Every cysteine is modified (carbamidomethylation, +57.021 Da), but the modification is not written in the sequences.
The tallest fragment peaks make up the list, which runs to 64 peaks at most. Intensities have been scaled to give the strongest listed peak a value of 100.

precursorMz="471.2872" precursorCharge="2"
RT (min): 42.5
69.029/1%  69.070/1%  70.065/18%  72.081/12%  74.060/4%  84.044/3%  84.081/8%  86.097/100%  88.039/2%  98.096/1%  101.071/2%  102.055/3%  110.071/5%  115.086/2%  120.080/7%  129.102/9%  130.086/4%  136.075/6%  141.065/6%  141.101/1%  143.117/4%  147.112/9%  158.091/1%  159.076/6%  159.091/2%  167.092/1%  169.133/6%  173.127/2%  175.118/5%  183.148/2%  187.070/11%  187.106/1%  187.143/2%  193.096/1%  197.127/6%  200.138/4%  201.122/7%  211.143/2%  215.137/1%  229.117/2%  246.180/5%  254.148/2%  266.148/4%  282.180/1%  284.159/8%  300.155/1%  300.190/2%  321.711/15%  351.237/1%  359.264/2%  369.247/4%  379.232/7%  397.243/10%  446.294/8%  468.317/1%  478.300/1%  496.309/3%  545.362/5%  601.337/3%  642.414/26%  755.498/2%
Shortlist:
  ADLPVSIVK [high]
Calculated monoisotopic mass: 940.5593 Da
Precursor error: +0.5 ppm
Explained intensity: 79%
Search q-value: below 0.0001
Source protein: Gelsolin-like domain-containing protein (PTTT1_LOCUS46914, A0A8J9TCT6)
Location: 220-228
Species: Phaeodactylum tricornutum
Explained peaks:
70.065: Imm-P
72.081: Imm-V
84.081: Imm-K-NH3
86.097: Imm-L/I
88.039: Imm-D
129.102: y1-H2O
130.086: y1-NH3
147.112: y1
159.076: a2
169.133: PV-CO internal
173.127: SI-CO internal
183.148: LP-CO internal
187.070: b2
187.106: VS internal
197.127: PV internal
201.122: SI internal
211.143: LP internal
215.137: y4-NH3++
229.117: DL internal
246.180: y2
266.148: PVS-H2O internal
282.180: VSI-H2O internal
284.159: PVS internal
300.155: b3
300.190: VSI internal
321.711: y6++
359.264: y3
369.247: y7-H2O++
397.243: LPVS internal
446.294: y4
496.309: PVSIV internal
545.362: y5
642.414: y6
755.498: y7

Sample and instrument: Material from Phaeodactylum tricornutum was analysed. Peptides were produced with trypsin as the protease. These spectra were measured on Q Exactive Plus.